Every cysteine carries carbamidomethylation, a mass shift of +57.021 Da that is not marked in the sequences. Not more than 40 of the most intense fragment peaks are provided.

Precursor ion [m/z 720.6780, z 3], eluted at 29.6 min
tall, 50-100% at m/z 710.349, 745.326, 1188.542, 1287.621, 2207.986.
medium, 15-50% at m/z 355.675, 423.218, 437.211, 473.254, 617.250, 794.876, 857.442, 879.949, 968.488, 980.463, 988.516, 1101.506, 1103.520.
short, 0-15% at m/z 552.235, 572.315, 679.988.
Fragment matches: 355.68 is b6^2+; 437.21 is b7^2+; 572.32 is y4; 710.35 is b6; 745.33 is b13^2+; 794.88 is b14^2+; 857.44 is y7; 968.49 is y8-H2O; 980.46 is y16^2+; 1101.51 is y9; 1188.54 is y10; 1287.62 is y11
Likeliest peptide: SIKEDHYVSDEGEVVYYK (prob. 90%)
Calculated monoisotopic mass: 2159.0059 Da; Precursor mass error: +2.9 ppm; Cleavages seen: 8 of 17; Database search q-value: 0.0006; Order taken from the database: S1-I2, K3-H6, D10-E11, G12-E13, V15-K18

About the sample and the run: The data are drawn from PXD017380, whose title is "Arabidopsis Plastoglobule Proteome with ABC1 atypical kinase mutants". Derived from Arabidopsis thaliana. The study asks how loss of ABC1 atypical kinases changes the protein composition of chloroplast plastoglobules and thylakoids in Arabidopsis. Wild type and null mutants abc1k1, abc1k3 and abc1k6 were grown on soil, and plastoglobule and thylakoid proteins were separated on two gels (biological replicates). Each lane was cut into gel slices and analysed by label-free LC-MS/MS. Sample conditions: strain: Col-0; time: 2.5 weeks growth; medium: soil, 16 hour photoperiod. Protease for the digest: trypsin. Instrument: Q Exactive.